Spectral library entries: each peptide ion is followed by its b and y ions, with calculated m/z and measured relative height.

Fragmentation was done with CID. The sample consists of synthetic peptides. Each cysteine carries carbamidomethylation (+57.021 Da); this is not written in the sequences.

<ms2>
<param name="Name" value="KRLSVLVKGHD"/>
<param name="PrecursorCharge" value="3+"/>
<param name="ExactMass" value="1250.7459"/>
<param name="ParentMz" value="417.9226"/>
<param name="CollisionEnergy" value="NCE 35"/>
<peaks>
<ion mz="134.045" intensity="114" label="y1"/>
<ion mz="136.055" intensity="7" label="y2^2"/>
<ion mz="143.105" intensity="4" label="b2^2"/>
<ion mz="164.566" intensity="2" label="y3^2"/>
<ion mz="199.647" intensity="7" label="b3^2"/>
<ion mz="228.614" intensity="63" label="y4^2"/>
<ion mz="243.163" intensity="26" label="b4^2"/>
<ion mz="271.104" intensity="129" label="y2"/>
<ion mz="285.203" intensity="74" label="b2"/>
<ion mz="328.125" intensity="433" label="y3"/>
<ion mz="334.690" intensity="307" label="y6^2"/>
<ion mz="349.240" intensity="366" label="b6^2"/>
<ion mz="398.287" intensity="132" label="b3"/>
<ion mz="398.774" intensity="401" label="b7^2"/>
<ion mz="456.220" intensity="751" label="y4"/>
<ion mz="462.821" intensity="102" label="b8^2"/>
<ion mz="484.282" intensity="81" label="y9^2"/>
<ion mz="485.319" intensity="102" label="b4"/>
<ion mz="491.332" intensity="145" label="b9^2"/>
<ion mz="555.289" intensity="999" label="y5"/>
<ion mz="559.861" intensity="710" label="b10^2"/>
<ion mz="562.333" intensity="95" label="y10^2"/>
<ion mz="584.388" intensity="368" label="b5"/>
<ion mz="668.373" intensity="275" label="y6"/>
<ion mz="697.472" intensity="231" label="b6"/>
<ion mz="767.441" intensity="12" label="y7"/>
<ion mz="796.540" intensity="151" label="b7"/>
<ion mz="854.473" intensity="4" label="y8"/>
<ion mz="924.635" intensity="8" label="b8"/>
<ion mz="967.557" intensity="2" label="y9"/>
<ion mz="981.657" intensity="5" label="b9"/>
</peaks>
</ms2>

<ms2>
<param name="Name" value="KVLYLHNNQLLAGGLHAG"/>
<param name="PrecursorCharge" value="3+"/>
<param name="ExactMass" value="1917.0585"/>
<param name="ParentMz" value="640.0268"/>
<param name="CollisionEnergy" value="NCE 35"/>
<peaks>
<ion mz="199.113" intensity="4" label="y4^2"/>
<ion mz="228.171" intensity="21" label="b2"/>
<ion mz="252.663" intensity="3" label="b4^2"/>
<ion mz="256.135" intensity="3" label="y6^2"/>
<ion mz="284.135" intensity="89" label="y3"/>
<ion mz="291.653" intensity="5" label="y7^2"/>
<ion mz="309.205" intensity="6" label="b5^2"/>
<ion mz="341.255" intensity="30" label="b3"/>
<ion mz="348.195" intensity="11" label="y8^2"/>
<ion mz="377.734" intensity="19" label="b6^2"/>
<ion mz="397.219" intensity="21" label="y4"/>
<ion mz="434.756" intensity="43" label="b7^2"/>
<ion mz="454.241" intensity="70" label="y5"/>
<ion mz="491.777" intensity="78" label="b8^2"/>
<ion mz="504.318" intensity="52" label="b4"/>
<ion mz="511.262" intensity="542" label="y6"/>
<ion mz="525.788" intensity="25" label="y11^2"/>
<ion mz="555.806" intensity="368" label="b9^2"/>
<ion mz="582.299" intensity="912" label="y7"/>
<ion mz="612.348" intensity="686" label="b10^2"/>
<ion mz="617.402" intensity="141" label="b5"/>
<ion mz="651.339" intensity="180" label="y13^2"/>
<ion mz="668.890" intensity="461" label="b11^2"/>
<ion mz="695.383" intensity="951" label="y8"/>
<ion mz="704.409" intensity="661" label="b12^2"/>
<ion mz="707.881" intensity="96" label="y14^2"/>
<ion mz="732.920" intensity="108" label="b13^2"/>
<ion mz="754.461" intensity="116" label="b6"/>
<ion mz="761.430" intensity="135" label="b14^2"/>
<ion mz="789.413" intensity="217" label="y15^2"/>
<ion mz="808.468" intensity="384" label="y9"/>
<ion mz="817.972" intensity="150" label="b15^2"/>
<ion mz="845.955" intensity="859" label="y16^2"/>
<ion mz="868.504" intensity="33" label="b7"/>
<ion mz="886.502" intensity="185" label="b16^2"/>
<ion mz="895.489" intensity="999" label="y17^2"/>
<ion mz="936.526" intensity="49" label="y10"/>
<ion mz="982.547" intensity="42" label="b8"/>
<ion mz="1050.569" intensity="40" label="y11"/>
<ion mz="1110.605" intensity="23" label="b9"/>
<ion mz="1164.612" intensity="42" label="y12"/>
<ion mz="1223.690" intensity="15" label="b10"/>
<ion mz="1301.671" intensity="10" label="y13"/>
<ion mz="1336.774" intensity="5" label="b11"/>
<ion mz="1407.811" intensity="6" label="b12"/>
<ion mz="1414.755" intensity="2" label="y14"/>
<ion mz="1521.854" intensity="1" label="b14"/>
<ion mz="1577.818" intensity="1" label="y15"/>
</peaks>
</ms2>

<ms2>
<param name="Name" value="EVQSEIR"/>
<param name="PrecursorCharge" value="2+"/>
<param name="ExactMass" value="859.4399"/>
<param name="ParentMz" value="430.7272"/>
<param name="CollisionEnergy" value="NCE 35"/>
<peaks>
<ion mz="175.119" intensity="233" label="y1"/>
<ion mz="229.118" intensity="167" label="b2"/>
<ion mz="252.642" intensity="1" label="y4^2"/>
<ion mz="288.203" intensity="843" label="y2"/>
<ion mz="316.672" intensity="486" label="y5^2"/>
<ion mz="357.177" intensity="68" label="b3"/>
<ion mz="366.206" intensity="5" label="y6^2"/>
<ion mz="417.246" intensity="240" label="y3"/>
<ion mz="444.209" intensity="7" label="b4"/>
<ion mz="504.278" intensity="999" label="y4"/>
<ion mz="573.251" intensity="52" label="b5"/>
<ion mz="632.336" intensity="270" label="y5"/>
<ion mz="686.336" intensity="22" label="b6"/>
<ion mz="731.405" intensity="3" label="y6"/>
</peaks>
</ms2>

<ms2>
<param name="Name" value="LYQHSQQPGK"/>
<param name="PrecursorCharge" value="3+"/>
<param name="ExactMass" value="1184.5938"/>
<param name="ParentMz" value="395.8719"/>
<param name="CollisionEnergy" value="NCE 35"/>
<peaks>
<ion mz="147.113" intensity="14" label="y1"/>
<ion mz="151.097" intensity="4" label="y3^2"/>
<ion mz="204.134" intensity="10" label="y2"/>
<ion mz="215.126" intensity="4" label="y4^2"/>
<ion mz="277.155" intensity="191" label="b2"/>
<ion mz="279.156" intensity="9" label="y5^2"/>
<ion mz="301.187" intensity="148" label="y3"/>
<ion mz="315.156" intensity="18" label="b5^2"/>
<ion mz="322.672" intensity="23" label="y6^2"/>
<ion mz="379.185" intensity="27" label="b6^2"/>
<ion mz="391.201" intensity="1" label="y7^2"/>
<ion mz="405.213" intensity="6" label="b3"/>
<ion mz="429.246" intensity="77" label="y4"/>
<ion mz="443.214" intensity="50" label="b7^2"/>
<ion mz="455.230" intensity="637" label="y8^2"/>
<ion mz="491.741" intensity="5" label="b8^2"/>
<ion mz="520.251" intensity="59" label="b9^2"/>
<ion mz="536.762" intensity="999" label="y9^2"/>
<ion mz="542.272" intensity="39" label="b4"/>
<ion mz="557.304" intensity="17" label="y5"/>
<ion mz="629.304" intensity="2" label="b5"/>
<ion mz="644.336" intensity="69" label="y6"/>
<ion mz="757.363" intensity="4" label="b6"/>
<ion mz="781.395" intensity="32" label="y7"/>
<ion mz="885.421" intensity="9" label="b7"/>
<ion mz="909.454" intensity="1" label="y8"/>
</peaks>
</ms2>

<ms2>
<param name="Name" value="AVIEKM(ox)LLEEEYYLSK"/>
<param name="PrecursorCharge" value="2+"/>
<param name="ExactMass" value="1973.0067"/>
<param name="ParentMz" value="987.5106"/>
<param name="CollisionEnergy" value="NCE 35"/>
<peaks>
<ion mz="284.197" intensity="18" label="b3"/>
<ion mz="347.229" intensity="158" label="y3"/>
<ion mz="413.239" intensity="138" label="b4"/>
<ion mz="510.292" intensity="321" label="y4"/>
<ion mz="541.334" intensity="132" label="b5"/>
<ion mz="587.287" intensity="37" label="y9^2"/>
<ion mz="651.336" intensity="220" label="b11^2"/>
<ion mz="673.356" intensity="424" label="y5"/>
<ion mz="688.370" intensity="172" label="b6"/>
<ion mz="717.347" intensity="19" label="y11^2"/>
<ion mz="732.868" intensity="119" label="b12^2"/>
<ion mz="781.395" intensity="542" label="y12^2"/>
<ion mz="801.454" intensity="273" label="b7"/>
<ion mz="802.398" intensity="532" label="y6"/>
<ion mz="814.400" intensity="268" label="b13^2"/>
<ion mz="845.916" intensity="375" label="y13^2"/>
<ion mz="870.942" intensity="315" label="b14^2"/>
<ion mz="902.458" intensity="851" label="y14^2"/>
<ion mz="914.458" intensity="605" label="b15^2"/>
<ion mz="914.538" intensity="605" label="b8"/>
<ion mz="931.441" intensity="806" label="y7"/>
<ion mz="1043.581" intensity="333" label="b9"/>
<ion mz="1060.483" intensity="999" label="y8"/>
<ion mz="1172.623" intensity="187" label="b10"/>
<ion mz="1173.567" intensity="911" label="y9"/>
<ion mz="1286.651" intensity="711" label="y10"/>
<ion mz="1301.666" intensity="306" label="b11"/>
<ion mz="1433.687" intensity="831" label="y11"/>
<ion mz="1464.729" intensity="278" label="b12"/>
<ion mz="1561.782" intensity="168" label="y12"/>
<ion mz="1627.792" intensity="256" label="b13"/>
<ion mz="1690.824" intensity="88" label="y13"/>
<ion mz="1740.876" intensity="245" label="b14"/>
<ion mz="1803.908" intensity="21" label="y14"/>
<ion mz="1827.908" intensity="61" label="b15"/>
</peaks>
</ms2>

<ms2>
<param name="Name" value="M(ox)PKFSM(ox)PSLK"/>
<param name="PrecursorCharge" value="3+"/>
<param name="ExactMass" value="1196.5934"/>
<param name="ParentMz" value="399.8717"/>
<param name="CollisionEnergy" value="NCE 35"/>
<peaks>
<ion mz="147.113" intensity="36" label="y1"/>
<ion mz="174.118" intensity="2" label="y3^2"/>
<ion mz="187.099" intensity="6" label="b3^2"/>
<ion mz="222.644" intensity="133" label="y4^2"/>
<ion mz="245.095" intensity="19" label="b2"/>
<ion mz="260.197" intensity="29" label="y2"/>
<ion mz="296.162" intensity="44" label="y5^2"/>
<ion mz="304.149" intensity="26" label="b5^2"/>
<ion mz="339.678" intensity="28" label="y6^2"/>
<ion mz="347.229" intensity="78" label="y3"/>
<ion mz="373.190" intensity="142" label="b3"/>
<ion mz="377.667" intensity="427" label="b6^2"/>
<ion mz="413.212" intensity="85" label="y7^2"/>
<ion mz="426.193" intensity="96" label="b7^2"/>
<ion mz="444.282" intensity="999" label="y4"/>
<ion mz="469.709" intensity="37" label="b8^2"/>
<ion mz="477.260" intensity="114" label="y8^2"/>
<ion mz="520.259" intensity="38" label="b4"/>
<ion mz="525.786" intensity="573" label="y9^2"/>
<ion mz="526.251" intensity="573" label="b9^2"/>
<ion mz="591.317" intensity="24" label="y5"/>
<ion mz="607.291" intensity="27" label="b5"/>
<ion mz="678.349" intensity="7" label="y6"/>
<ion mz="754.326" intensity="34" label="b6"/>
<ion mz="825.417" intensity="10" label="y7"/>
<ion mz="938.411" intensity="1" label="b8"/>
</peaks>
</ms2>

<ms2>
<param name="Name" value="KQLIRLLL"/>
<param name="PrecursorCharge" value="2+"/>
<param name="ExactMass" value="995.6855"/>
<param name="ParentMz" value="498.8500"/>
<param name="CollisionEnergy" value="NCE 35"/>
<peaks>
<ion mz="242.168" intensity="17" label="b4^2"/>
<ion mz="245.186" intensity="21" label="y2"/>
<ion mz="257.161" intensity="41" label="b2"/>
<ion mz="314.231" intensity="1" label="y5^2"/>
<ion mz="320.219" intensity="24" label="b5^2"/>
<ion mz="358.270" intensity="6" label="y3"/>
<ion mz="370.245" intensity="46" label="b3"/>
<ion mz="376.761" intensity="94" label="b6^2"/>
<ion mz="433.303" intensity="730" label="b7^2"/>
<ion mz="434.803" intensity="43" label="y7^2"/>
<ion mz="483.329" intensity="34" label="b4"/>
<ion mz="514.371" intensity="112" label="y4"/>
<ion mz="627.455" intensity="256" label="y5"/>
<ion mz="639.430" intensity="63" label="b5"/>
<ion mz="740.539" intensity="751" label="y6"/>
<ion mz="752.514" intensity="75" label="b6"/>
<ion mz="865.598" intensity="50" label="b7"/>
<ion mz="868.598" intensity="999" label="y7"/>
</peaks>
</ms2>

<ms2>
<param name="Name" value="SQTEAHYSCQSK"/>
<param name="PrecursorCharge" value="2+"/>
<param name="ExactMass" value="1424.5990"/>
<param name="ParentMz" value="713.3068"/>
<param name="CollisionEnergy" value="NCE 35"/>
<peaks>
<ion mz="216.098" intensity="88" label="b2"/>
<ion mz="234.145" intensity="51" label="y2"/>
<ion mz="317.146" intensity="61" label="b3"/>
<ion mz="327.646" intensity="5" label="b6^2"/>
<ion mz="362.203" intensity="30" label="y3"/>
<ion mz="409.177" intensity="5" label="b7^2"/>
<ion mz="446.188" intensity="54" label="b4"/>
<ion mz="455.198" intensity="64" label="y7^2"/>
<ion mz="490.716" intensity="87" label="y8^2"/>
<ion mz="517.225" intensity="54" label="b5"/>
<ion mz="522.234" intensity="187" label="y4"/>
<ion mz="555.238" intensity="77" label="y9^2"/>
<ion mz="596.738" intensity="126" label="b10^2"/>
<ion mz="605.761" intensity="733" label="y10^2"/>
<ion mz="609.266" intensity="669" label="y5"/>
<ion mz="640.254" intensity="26" label="b11^2"/>
<ion mz="654.284" intensity="419" label="b6"/>
<ion mz="772.329" intensity="848" label="y6"/>
<ion mz="817.348" intensity="379" label="b7"/>
<ion mz="904.380" intensity="173" label="b8"/>
<ion mz="909.388" intensity="999" label="y7"/>
<ion mz="980.425" intensity="665" label="y8"/>
<ion mz="1064.410" intensity="89" label="b9"/>
<ion mz="1109.468" intensity="282" label="y9"/>
<ion mz="1192.469" intensity="256" label="b10"/>
<ion mz="1210.516" intensity="458" label="y10"/>
<ion mz="1279.501" intensity="122" label="b11"/>
</peaks>
</ms2>

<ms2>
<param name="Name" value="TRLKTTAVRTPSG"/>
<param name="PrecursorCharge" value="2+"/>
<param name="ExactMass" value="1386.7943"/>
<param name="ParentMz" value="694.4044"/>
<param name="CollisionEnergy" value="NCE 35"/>
<peaks>
<ion mz="258.156" intensity="242" label="b2"/>
<ion mz="260.124" intensity="120" label="y3"/>
<ion mz="344.193" intensity="37" label="y7^2"/>
<ion mz="361.172" intensity="125" label="y4"/>
<ion mz="371.240" intensity="16" label="b3"/>
<ion mz="499.335" intensity="122" label="b4"/>
<ion mz="509.288" intensity="270" label="y10^2"/>
<ion mz="514.322" intensity="964" label="b9^2"/>
<ion mz="517.273" intensity="103" label="y5"/>
<ion mz="564.846" intensity="344" label="b10^2"/>
<ion mz="565.830" intensity="55" label="y11^2"/>
<ion mz="600.383" intensity="103" label="b5"/>
<ion mz="613.372" intensity="288" label="b11^2"/>
<ion mz="616.341" intensity="287" label="y6"/>
<ion mz="643.881" intensity="265" label="y12^2"/>
<ion mz="656.888" intensity="999" label="b12^2"/>
<ion mz="687.378" intensity="244" label="y7"/>
<ion mz="701.430" intensity="15" label="b6"/>
<ion mz="772.468" intensity="54" label="b7"/>
<ion mz="788.426" intensity="185" label="y8"/>
<ion mz="871.536" intensity="295" label="b8"/>
<ion mz="889.474" intensity="536" label="y9"/>
<ion mz="1017.569" intensity="332" label="y10"/>
<ion mz="1027.637" intensity="111" label="b9"/>
<ion mz="1130.653" intensity="570" label="y11"/>
</peaks>
</ms2>